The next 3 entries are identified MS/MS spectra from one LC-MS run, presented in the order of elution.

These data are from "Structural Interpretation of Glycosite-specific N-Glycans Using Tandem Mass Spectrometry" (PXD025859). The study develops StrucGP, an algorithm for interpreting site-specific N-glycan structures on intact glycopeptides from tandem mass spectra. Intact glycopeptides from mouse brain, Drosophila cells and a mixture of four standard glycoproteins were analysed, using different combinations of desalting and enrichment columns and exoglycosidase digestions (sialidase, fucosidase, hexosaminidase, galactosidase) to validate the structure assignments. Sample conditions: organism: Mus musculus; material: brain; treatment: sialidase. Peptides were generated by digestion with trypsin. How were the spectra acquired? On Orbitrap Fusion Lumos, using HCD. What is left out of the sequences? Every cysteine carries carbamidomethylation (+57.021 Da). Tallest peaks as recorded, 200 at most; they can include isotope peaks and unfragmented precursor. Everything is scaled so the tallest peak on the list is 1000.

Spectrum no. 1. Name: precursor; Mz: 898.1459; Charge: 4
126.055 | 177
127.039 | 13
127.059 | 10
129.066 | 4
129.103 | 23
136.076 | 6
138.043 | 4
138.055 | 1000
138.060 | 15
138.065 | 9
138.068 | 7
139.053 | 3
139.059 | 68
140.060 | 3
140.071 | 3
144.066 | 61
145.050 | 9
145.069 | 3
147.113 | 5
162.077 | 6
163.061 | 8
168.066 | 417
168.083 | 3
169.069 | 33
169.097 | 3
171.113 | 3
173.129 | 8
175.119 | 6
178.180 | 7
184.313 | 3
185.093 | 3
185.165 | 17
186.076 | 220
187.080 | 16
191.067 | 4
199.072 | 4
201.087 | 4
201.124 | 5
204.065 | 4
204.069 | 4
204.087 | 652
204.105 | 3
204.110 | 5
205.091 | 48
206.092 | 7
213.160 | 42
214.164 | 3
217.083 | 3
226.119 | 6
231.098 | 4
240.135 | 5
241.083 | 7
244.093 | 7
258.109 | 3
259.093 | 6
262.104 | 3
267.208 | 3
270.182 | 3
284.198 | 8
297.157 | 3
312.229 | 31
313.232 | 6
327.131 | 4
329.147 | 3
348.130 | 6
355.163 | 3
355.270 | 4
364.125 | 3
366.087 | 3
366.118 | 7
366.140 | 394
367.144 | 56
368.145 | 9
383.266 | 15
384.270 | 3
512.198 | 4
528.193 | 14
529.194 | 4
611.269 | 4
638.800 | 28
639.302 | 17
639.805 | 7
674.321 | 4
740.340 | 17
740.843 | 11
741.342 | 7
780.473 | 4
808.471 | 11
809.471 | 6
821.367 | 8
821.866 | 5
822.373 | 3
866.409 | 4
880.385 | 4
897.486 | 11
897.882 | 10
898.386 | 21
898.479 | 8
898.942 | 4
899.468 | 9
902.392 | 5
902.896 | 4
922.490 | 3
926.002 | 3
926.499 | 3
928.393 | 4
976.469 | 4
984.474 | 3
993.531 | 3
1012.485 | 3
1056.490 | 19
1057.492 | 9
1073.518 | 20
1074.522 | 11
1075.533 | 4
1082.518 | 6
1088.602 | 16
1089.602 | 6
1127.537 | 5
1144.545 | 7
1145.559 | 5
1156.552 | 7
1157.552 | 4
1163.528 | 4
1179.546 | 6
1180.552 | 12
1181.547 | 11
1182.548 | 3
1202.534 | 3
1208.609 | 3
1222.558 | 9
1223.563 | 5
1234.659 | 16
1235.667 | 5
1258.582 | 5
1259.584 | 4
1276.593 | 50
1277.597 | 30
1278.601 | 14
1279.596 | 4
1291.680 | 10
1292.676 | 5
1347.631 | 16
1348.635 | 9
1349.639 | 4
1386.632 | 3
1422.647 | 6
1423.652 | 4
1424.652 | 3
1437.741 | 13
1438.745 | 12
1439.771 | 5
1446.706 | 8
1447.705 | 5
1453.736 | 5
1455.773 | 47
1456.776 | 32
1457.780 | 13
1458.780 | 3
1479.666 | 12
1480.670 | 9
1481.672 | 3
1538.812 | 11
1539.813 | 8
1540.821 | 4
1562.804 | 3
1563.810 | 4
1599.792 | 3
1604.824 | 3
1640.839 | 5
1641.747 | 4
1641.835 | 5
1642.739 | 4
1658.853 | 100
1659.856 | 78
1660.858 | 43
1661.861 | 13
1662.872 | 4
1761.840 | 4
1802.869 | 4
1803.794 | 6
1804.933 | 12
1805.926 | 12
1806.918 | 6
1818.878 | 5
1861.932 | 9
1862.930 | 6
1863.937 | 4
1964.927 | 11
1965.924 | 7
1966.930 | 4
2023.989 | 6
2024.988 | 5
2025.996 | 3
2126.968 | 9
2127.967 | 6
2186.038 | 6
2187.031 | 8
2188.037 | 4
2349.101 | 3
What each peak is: 1073.518 y10, 213.160 b2, 312.229 b3, 383.266 b4, 129.103 y1-H2O, 1056.490 y10-NH3, 185.165 a2, 355.270 a4, 138.055 oxonium HexNAc fragment, 144.066 oxonium HexNAc fragment, 168.066 oxonium HexNAc-2H2O, 186.076 oxonium HexNAc-H2O, 204.087 oxonium HexNAc, 366.140 oxonium HexHexNAc, 528.193 oxonium Hex2HexNAc, 1455.773 Y0, 1658.853 Y1, 1804.933 Y1+Fuc, 169.097 int(AP), 171.113 int(VA), 185.093 int(PS), 199.072 int(SE-H2O), 201.087 int(EA), 217.083 int(SE), 231.098 int(EE-CO), 241.083 int(EE-H2O), 259.093 int(EE), 284.198 int(LVA), 611.269 int(PPSEEA), 145.069 oxonium HexNAc fragment 13C, 169.069 oxonium HexNAc-2H2O 13C, 187.080 oxonium HexNAc-H2O 13C, 205.091 oxonium HexNAc 13C, 206.092 oxonium HexNAc 13C2, 214.164 b2 13C, 313.232 b3 13C, 367.144 oxonium HexHexNAc 13C, 368.145 oxonium HexHexNAc 13C2, 384.270 b4 13C, 529.194 oxonium Hex2HexNAc 13C, 1057.492 y10-NH3 13C, 1074.522 y10 13C, 1075.533 y10 13C2, 1456.776 Y0 13C, 1457.780 Y0 13C2, 1458.780 Y0 13C3, 1659.856 Y1 13C, 1660.858 Y1 13C2, 1661.861 Y1 13C3, 1805.926 Y1+Fuc 13C, 1806.918 Y1+Fuc 13C2
Putative peptide: VLVAPPSEEAN[+2133.7717]TTK
Certainty: 0.90

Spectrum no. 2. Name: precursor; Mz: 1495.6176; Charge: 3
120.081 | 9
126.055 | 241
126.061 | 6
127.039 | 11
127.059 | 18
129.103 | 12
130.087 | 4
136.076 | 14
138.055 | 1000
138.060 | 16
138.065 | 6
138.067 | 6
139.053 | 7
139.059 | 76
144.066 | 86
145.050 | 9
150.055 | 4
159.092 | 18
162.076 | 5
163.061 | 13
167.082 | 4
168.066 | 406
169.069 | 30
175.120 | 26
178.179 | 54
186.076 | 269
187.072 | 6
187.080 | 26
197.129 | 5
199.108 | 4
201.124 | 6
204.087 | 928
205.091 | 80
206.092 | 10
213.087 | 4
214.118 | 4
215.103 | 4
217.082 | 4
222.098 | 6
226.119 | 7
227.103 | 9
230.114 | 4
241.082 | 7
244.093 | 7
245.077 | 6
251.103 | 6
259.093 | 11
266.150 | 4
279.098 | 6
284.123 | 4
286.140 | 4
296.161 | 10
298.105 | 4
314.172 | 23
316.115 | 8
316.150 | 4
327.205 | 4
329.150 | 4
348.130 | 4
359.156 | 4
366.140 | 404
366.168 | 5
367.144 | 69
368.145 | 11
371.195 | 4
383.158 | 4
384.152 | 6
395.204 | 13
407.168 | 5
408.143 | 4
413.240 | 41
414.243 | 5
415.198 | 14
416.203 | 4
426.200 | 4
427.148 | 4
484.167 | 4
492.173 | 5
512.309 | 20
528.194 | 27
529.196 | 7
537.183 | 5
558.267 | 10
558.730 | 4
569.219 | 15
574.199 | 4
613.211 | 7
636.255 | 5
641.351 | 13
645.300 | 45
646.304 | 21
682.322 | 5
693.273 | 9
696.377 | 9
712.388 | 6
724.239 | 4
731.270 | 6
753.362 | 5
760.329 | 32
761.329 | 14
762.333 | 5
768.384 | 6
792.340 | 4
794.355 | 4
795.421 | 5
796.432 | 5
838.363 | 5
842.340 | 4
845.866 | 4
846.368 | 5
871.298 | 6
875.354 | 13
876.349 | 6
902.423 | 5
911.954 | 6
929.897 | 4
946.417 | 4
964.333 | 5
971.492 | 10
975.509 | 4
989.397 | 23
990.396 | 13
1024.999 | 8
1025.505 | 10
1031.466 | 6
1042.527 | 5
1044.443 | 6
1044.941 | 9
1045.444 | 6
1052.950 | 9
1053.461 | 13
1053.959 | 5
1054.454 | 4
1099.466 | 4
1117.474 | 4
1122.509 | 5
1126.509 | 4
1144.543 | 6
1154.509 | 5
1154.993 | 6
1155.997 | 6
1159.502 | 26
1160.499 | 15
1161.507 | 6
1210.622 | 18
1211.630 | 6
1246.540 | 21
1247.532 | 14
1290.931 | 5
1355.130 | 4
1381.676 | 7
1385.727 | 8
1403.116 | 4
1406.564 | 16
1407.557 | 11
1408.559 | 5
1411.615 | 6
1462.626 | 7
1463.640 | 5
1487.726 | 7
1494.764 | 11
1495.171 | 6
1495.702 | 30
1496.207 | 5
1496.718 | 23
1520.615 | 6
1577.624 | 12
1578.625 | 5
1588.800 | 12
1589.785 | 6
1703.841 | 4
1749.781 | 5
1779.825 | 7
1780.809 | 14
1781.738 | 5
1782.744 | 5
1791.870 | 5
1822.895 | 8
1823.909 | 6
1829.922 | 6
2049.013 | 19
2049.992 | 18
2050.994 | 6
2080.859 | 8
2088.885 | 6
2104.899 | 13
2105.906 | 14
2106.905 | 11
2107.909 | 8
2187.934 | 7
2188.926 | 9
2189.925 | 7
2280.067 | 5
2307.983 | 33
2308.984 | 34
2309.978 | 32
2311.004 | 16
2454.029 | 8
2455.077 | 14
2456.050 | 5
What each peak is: 175.120 y1, 395.204 y3, 558.267 y4, 645.300 y5, 760.329 y6, 875.354 y7, 989.397 y8, 1159.502 y10, 1246.540 y11, 1406.564 y12, 1577.624 y14, 415.198 b3, 138.055 oxonium HexNAc fragment, 144.066 oxonium HexNAc fragment, 168.066 oxonium HexNAc-2H2O, 186.076 oxonium HexNAc-H2O, 204.087 oxonium HexNAc, 366.140 oxonium HexHexNAc, 528.194 oxonium Hex2HexNAc, 2104.899 Y0, 2307.983 Y1, 251.103 int(SY), 136.076 Imm-Y, 159.092 Imm-W, 169.069 oxonium HexNAc-2H2O 13C, 187.080 oxonium HexNAc-H2O 13C, 205.091 oxonium HexNAc 13C, 206.092 oxonium HexNAc 13C2, 367.144 oxonium HexHexNAc 13C, 368.145 oxonium HexHexNAc 13C2, 416.203 b3 13C, 529.196 oxonium Hex2HexNAc 13C, 646.304 y5 13C, 761.329 y6 13C, 762.333 y6 13C2, 990.396 y8 13C, 1160.499 y10 13C, 1161.507 y10 13C2, 1247.532 y11 13C, 1407.557 y12 13C, 1408.559 y12 13C2, 1578.625 y14 13C, 2105.906 Y0 13C, 2106.905 Y0 13C2, 2107.909 Y0 13C3, 2308.984 Y1 13C, 2309.978 Y1 13C2
Putative peptide: LDWLGNCSGLNDDSYGYR, glycosylated (about 2378 Da of glycan, composition uncertain), taking the precursor as the M+2 isotope peak
Certainty: 0.90

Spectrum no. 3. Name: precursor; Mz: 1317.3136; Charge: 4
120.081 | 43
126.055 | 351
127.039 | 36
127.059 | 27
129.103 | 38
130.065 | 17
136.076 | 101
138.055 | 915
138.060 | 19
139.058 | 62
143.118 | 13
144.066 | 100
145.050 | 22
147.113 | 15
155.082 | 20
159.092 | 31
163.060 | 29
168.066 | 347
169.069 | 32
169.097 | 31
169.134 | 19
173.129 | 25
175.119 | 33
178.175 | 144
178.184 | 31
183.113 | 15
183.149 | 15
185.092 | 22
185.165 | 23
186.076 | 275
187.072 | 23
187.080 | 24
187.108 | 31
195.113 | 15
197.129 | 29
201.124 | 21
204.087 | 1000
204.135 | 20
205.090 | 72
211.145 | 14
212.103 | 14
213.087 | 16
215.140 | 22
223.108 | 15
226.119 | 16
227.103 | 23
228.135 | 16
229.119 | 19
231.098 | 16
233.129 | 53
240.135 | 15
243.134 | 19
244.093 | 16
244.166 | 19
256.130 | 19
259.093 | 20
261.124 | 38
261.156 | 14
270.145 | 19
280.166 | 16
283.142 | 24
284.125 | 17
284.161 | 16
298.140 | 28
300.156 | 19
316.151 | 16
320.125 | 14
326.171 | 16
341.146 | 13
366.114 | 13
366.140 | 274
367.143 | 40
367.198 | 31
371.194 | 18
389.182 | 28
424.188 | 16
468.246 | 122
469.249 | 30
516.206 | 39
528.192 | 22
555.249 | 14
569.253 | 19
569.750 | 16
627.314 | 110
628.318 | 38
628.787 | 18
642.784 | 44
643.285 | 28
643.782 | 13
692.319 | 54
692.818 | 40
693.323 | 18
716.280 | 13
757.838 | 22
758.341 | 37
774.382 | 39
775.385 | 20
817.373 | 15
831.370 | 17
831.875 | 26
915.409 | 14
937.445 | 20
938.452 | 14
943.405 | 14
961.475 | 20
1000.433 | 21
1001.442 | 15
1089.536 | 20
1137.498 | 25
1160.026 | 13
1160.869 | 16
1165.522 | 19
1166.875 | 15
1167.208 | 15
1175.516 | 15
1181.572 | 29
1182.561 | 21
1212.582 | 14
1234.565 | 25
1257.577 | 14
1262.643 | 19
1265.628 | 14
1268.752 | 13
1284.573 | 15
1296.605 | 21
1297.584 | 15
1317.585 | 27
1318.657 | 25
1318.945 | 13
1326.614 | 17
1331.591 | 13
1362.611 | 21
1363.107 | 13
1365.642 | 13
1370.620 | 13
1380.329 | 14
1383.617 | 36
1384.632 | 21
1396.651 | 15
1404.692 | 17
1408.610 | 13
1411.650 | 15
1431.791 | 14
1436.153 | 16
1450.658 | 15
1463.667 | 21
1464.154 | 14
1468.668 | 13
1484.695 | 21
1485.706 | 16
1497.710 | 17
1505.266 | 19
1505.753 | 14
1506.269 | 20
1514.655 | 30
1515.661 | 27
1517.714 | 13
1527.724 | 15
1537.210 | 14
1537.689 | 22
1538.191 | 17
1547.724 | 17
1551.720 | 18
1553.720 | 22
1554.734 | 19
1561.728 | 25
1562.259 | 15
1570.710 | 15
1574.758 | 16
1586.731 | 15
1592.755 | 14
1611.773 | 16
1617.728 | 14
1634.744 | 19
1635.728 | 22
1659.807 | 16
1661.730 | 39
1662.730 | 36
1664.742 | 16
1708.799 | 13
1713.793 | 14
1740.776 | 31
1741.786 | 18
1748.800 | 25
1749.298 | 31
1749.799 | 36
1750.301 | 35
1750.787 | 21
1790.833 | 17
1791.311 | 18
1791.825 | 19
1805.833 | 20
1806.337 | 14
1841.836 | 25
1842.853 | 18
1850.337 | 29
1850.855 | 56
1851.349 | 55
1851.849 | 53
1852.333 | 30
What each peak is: 204.135 y2, 367.198 y3, 627.314 y5, 774.382 y6, 937.445 y7, 1181.572 y9, 1296.605 y10, 1553.720 y13, 516.206 b4, 1000.433 b9, 1137.498 b10, 569.253 b10²⁺, 642.784 b11²⁺, 1383.617 b12, 692.319 b12²⁺, 1514.655 b13, 757.838 b13²⁺, 1661.730 b14, 831.370 b14²⁺, 129.103 y1-H2O, 187.108 y2-NH3, 1740.776 b15-H2O, 138.055 oxonium HexNAc fragment, 144.066 oxonium HexNAc fragment, 168.066 oxonium HexNAc-2H2O, 186.076 oxonium HexNAc-H2O, 204.087 oxonium HexNAc, 366.140 oxonium HexHexNAc, 528.192 oxonium Hex2HexNAc, 1748.800 Y0²⁺, 1850.337 Y1²⁺, 169.097 int(PA), 173.129 int(SI-CO), 183.113 int(SI-H2O), 187.072 int(DA), 201.124 int(SI), 228.135 int(NL), 229.119 int(ID), 233.129 int(PY-CO), 244.093 int(EN), 261.124 int(PY), 283.142 int(PAN), 298.140 int(SID-H2O), 316.151 int(SID), 424.188 int(PYY), 120.081 Imm-F, 136.076 Imm-Y, 139.058 oxonium HexNAc fragment 13C, 169.069 oxonium HexNAc-2H2O 13C, 187.080 oxonium HexNAc-H2O 13C, 205.090 oxonium HexNAc 13C, 367.143 oxonium HexHexNAc 13C, 569.750 b10²⁺ 13C, 628.318 y5 13C, 643.285 b11²⁺ 13C, 643.782 b11²⁺ 13C2, 692.818 b12²⁺ 13C, 693.323 b12²⁺ 13C2, 758.341 b13²⁺ 13C, 775.385 y6 13C, 831.875 b14²⁺ 13C, 938.452 y7 13C, 1001.442 b9 13C, 1384.632 b12 13C, 1515.661 b13 13C, 1554.734 y13 13C, 1662.730 b14 13C, 1741.786 b15-H2O 13C, 1749.298 Y0²⁺ 13C, 1749.799 Y0²⁺ 13C2, 1750.301 Y0²⁺ 13C3
Putative peptide: RDEDAENLGHFVMFPANGSIDLMYFPYYGK carrying about 1769 Da of N-glycan of unsettled composition, taking the precursor as the M+1 isotope peak
Certainty: 0.90